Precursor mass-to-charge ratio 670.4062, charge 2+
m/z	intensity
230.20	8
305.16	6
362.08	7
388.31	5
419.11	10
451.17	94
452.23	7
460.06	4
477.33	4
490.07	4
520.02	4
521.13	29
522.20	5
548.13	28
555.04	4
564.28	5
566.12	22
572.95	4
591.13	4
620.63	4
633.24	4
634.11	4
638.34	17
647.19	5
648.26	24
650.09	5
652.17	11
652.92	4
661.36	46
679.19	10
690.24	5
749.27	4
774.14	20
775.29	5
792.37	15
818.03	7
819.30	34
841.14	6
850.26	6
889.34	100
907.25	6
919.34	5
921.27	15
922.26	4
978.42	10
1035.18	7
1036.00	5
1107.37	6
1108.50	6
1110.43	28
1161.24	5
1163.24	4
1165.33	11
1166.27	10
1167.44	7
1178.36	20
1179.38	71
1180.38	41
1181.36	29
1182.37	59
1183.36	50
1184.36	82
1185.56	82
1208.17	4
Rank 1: [TMTpro]-GGEIIDK[TMTpro]
Match probability: 0.99
Formula: C47[13C]14H104N10[15N]4O18 | Bond coverage: 6 of 6 | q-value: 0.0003
Explained peaks:
889.34  b6
451.17  y1
661.36  p-H2O++
548.13  b3
566.12  y2
792.37  y4
921.27  y5
978.42  y6
679.19  y3
419.11  b2
452.23  y1 iso1
362.08  b1
922.26  y5 iso1
633.24  a4

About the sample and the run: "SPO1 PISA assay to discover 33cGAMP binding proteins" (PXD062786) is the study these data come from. In terms of species, the sample is from Bacillus phage SPO1. Recorded for this sample: material: phage-infected cell lysate; extract: soluble protein after heat treatment (PISA); multiplexed conditions: buffer control, 3′3′-cGAMP 200 µM, 3′3′-cGG 200 µM; heat gradient 48–58 °C. Enzyme: trypsin. MS2 spectra: CID, acquired on Orbitrap Eclipse. Fragment masses are of low resolution, good to about 0.5 m/z.